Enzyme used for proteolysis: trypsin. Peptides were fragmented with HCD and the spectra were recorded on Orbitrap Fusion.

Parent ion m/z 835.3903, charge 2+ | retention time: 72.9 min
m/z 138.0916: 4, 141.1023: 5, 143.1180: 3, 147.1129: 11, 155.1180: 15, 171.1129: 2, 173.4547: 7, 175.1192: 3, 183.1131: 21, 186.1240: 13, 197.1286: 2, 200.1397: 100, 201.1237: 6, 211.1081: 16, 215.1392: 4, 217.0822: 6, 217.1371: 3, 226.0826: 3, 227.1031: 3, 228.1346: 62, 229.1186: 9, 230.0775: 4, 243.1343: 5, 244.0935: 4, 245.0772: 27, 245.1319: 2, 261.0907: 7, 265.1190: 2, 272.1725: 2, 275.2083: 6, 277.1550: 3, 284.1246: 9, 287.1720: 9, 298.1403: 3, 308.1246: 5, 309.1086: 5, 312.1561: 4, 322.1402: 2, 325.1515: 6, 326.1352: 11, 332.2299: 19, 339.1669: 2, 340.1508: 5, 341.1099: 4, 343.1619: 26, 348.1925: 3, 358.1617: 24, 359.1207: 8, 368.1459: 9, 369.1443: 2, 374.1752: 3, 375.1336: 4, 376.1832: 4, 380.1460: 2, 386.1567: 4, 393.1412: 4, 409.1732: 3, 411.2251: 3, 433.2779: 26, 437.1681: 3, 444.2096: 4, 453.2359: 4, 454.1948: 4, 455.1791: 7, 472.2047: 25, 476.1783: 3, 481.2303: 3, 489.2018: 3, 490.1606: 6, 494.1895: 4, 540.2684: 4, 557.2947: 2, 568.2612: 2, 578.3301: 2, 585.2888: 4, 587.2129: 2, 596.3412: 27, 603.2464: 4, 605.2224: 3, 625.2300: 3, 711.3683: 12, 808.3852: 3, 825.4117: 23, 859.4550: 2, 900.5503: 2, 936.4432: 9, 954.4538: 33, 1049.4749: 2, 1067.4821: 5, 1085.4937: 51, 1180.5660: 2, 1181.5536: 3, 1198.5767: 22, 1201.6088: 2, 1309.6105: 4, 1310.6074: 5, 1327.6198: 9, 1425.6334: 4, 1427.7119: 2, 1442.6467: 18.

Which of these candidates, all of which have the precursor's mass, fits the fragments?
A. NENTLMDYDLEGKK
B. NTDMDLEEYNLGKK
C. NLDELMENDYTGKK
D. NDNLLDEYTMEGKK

Chosen: C (NLDELMENDYTGKK).

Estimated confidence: 0.99
Fragment matches: [(147.1129, "y1+"), (186.1240, "int. GK"), (200.1397, "a2+"), (201.1237, "int. LD-CO"), (211.1081, "b2-NH3+"), (215.1392, "int. EL-CO"), (217.0822, "int. DE-CO"), (217.1371, "int. LM-CO"), (226.0826, "int. EN-H2O"), (228.1346, "b2+"), (229.1186, "int. LD"), (230.0775, "int. ND"), (243.1343, "int. EL"), (244.0935, "int. EN"), (245.0772, "int. DE"), (245.1319, "int. LM"), (261.0907, "int. ME"), (265.1190, "int. YT"), (275.2083, "y2+"), (287.1720, "int. TGK"), (322.1402, "int. YTG"), (325.1515, "b3-H2O+"), (326.1352, "b3-NH3+"), (332.2299, "y3+"), (340.1508, "int. LDE-H2O"), (341.1099, "int. END-H2O"), (343.1619, "b3+"), (358.1617, "int. LDE"), (359.1207, "int. END"), (374.1752, "int. ELM"), (375.1336, "int. MEN"), (380.1460, "int. DYT"), (393.1412, "int. NDY"), (433.2779, "y4+"), (437.1681, "int. DYTG"), (444.2096, "a4+"), (454.1948, "b4-H2O+"), (455.1791, "b4-NH3+"), (472.2047, "b4+"), (489.2018, "int. DELM"), (490.1606, "int. MEND"), (494.1895, "int. NDYT"), (557.2947, "a5+"), (568.2612, "b5-NH3+"), (578.3301, "y5-H2O+"), (585.2888, "b5+"), (596.3412, "y5+"), (711.3683, "y6+"), (808.3852, "y7-NH3+"), (825.4117, "y7+"), (936.4432, "y8-H2O+"), (954.4538, "y8+"), (1067.4821, "y9-H2O+"), (1085.4937, "y9+"), (1180.5660, "y10-H2O+"), (1181.5536, "y10-NH3+"), (1198.5767, "y10+"), (1309.6105, "y11-H2O+"), (1310.6074, "y11-H2O+ iso1"), (1327.6198, "y11+"), (1425.6334, "y12-NH3+"), (1442.6467, "y12+")]